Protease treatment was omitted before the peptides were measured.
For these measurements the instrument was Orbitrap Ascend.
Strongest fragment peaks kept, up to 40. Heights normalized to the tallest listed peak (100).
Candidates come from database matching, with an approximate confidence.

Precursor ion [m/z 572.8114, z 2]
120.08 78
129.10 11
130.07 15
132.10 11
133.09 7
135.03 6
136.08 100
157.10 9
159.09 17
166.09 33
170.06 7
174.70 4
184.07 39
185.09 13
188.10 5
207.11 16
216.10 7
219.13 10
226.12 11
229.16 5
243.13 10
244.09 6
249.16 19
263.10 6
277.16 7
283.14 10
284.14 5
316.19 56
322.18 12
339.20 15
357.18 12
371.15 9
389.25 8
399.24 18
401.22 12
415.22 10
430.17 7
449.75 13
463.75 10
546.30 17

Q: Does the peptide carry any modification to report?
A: The answer is no.

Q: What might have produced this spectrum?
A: LERFPWPSL
Estimated confidence: confident
Other possibilities: none

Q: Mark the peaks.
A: 132.10 y1; 219.13 y2; 316.19 y3; 243.13 b2; 399.24 b3; 546.30 b4; 322.18 b5++; 415.22 b6++; 463.75 b7++; 120.08 F immonium; 159.09 W immonium